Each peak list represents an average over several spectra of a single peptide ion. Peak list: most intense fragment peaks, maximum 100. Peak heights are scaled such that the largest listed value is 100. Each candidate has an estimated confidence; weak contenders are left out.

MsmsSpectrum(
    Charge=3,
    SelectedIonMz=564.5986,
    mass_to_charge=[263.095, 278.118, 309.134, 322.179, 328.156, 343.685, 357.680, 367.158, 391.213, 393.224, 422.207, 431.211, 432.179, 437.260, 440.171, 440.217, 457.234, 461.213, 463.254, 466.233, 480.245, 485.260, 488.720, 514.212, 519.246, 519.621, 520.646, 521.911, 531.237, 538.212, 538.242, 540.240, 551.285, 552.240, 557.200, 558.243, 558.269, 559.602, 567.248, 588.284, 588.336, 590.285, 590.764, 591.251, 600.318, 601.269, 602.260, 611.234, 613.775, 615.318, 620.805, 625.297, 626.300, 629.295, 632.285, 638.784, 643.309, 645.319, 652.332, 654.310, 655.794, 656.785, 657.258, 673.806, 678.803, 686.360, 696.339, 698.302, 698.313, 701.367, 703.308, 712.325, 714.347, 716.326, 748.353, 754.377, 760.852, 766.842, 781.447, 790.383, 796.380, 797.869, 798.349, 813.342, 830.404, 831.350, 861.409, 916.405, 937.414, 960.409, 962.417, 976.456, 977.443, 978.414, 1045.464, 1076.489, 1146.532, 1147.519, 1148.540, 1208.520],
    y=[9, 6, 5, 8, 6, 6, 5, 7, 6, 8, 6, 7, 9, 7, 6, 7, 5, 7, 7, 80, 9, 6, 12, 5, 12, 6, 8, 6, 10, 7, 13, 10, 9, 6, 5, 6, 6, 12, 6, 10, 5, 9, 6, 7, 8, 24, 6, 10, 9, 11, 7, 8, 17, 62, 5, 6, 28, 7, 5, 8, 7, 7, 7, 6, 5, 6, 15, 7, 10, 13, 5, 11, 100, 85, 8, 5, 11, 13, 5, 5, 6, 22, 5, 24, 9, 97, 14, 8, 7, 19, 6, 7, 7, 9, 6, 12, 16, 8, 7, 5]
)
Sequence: LAHASYAFDSYYQR, 0.99
Modifications: none
Matched intensity: 53%
Order taken from the database: L1-H3, Y12-R14
Peak assignments:
internal-FD 263.095
b3 322.179
b7^2 357.680
b4 393.224
b8-H2O^2 422.207
b8^2 431.211
y3 466.233
b5 480.245
b9^2 488.720
b11^2 613.775
a6 615.318
b6-H2O 625.297
y4 629.295
b6 643.309
a7 686.360
b7-H2O 696.339
y5-H2O 698.313
b7 714.347
y5 716.326
y6-H2O 813.342
y6 831.350
b8 861.409
y7-H2O 960.409
b9 976.456
y7 978.414
b10-H2O 1045.464
b11-H2O 1208.520

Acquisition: Sample from Zea mays. Method used for fragmentation: CID.